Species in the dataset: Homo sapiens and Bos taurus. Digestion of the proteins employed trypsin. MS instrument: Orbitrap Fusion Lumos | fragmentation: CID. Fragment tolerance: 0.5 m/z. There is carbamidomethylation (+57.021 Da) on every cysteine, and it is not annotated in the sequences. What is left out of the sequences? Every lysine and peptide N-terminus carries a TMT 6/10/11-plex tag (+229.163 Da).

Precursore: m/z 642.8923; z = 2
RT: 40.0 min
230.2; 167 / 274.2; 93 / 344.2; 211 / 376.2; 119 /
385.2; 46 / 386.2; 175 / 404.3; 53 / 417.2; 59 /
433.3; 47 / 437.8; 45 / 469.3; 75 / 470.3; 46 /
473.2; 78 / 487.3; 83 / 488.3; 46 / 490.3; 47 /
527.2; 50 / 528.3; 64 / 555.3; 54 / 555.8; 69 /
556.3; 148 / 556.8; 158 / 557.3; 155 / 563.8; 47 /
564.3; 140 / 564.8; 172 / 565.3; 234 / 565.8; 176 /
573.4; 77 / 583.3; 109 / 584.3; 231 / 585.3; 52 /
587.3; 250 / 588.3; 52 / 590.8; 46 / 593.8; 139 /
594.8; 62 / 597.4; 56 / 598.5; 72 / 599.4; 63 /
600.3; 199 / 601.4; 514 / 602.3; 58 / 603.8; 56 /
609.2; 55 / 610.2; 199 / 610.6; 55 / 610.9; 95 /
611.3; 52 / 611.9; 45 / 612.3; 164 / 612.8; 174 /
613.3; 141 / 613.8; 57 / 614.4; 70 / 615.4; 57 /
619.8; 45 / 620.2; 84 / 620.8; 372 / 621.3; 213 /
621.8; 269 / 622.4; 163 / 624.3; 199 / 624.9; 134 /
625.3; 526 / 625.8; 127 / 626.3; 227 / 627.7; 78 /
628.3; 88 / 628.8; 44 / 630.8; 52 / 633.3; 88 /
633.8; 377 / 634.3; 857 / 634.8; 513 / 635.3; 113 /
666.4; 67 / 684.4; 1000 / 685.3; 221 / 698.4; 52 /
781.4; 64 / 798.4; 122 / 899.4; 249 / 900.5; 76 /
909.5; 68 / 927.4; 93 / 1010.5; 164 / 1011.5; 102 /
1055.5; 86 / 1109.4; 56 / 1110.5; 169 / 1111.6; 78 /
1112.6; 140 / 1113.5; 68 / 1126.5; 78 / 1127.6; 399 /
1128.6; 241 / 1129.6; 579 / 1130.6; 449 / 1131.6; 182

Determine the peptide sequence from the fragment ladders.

The precursor ion (m/z 642.8923, charge 2+) has a neutral mass of 1283.770 Da.

y ladder, read from the C-terminal end, beginning with water plus a proton (19.018):
y1 376.2: +357.2 = K(+229.16)
y2 433.3: +57.1 = G
y3 490.3: +57.0 = G
y4 587.3: +97.0 = P
y5 684.4: +97.1 = P
y6 798.4: +114.0 = N
y7 899.4: +101.0 = T
Interval from the last y ion to the full peptide (MH+): 385.4 = R with the terminal +229.16

Reading the b ions from the N-terminus, with a proton (1.007) as the start:
b1 386.2: +385.2 = R with the terminal +229.16
b2 487.3: +101.1 = T
b3 601.4: +114.1 = N
b4 698.4: +97.0 = P
b? 909.5: +211.1 = a gap that could be N + P
Last b ion to whole peptide (MH+, less water): 357.3 = K(+229.16)

Record: peptide RTNPPGGK, matched; mass 1283.772 Da, calculated.

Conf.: very high
Explained peaks:
* 376.2 = y1
* 386.2 = b1
* 433.3 = y2
* 469.3 = b2-H2O
* 473.2 = y3-NH3
* 487.3 = b2
* 490.3 = y3
* 573.4 = a3
* 583.3 = b3-H2O
* 584.3 = b3-NH3
* 585.3 = b3-NH3 iso1
* 587.3 = y4
* 588.3 = y4 iso1
* 601.4 = b3
* 602.3 = b3 iso1
* 634.3 = precursor-H2O++
* 634.8 = precursor-NH3++
* 684.4 = y5
* 685.3 = y5 iso1
* 698.4 = b4
* 781.4 = y6-NH3
* 798.4 = y6
* 899.4 = y7
* 900.5 = y7 iso1
* 909.5 = b7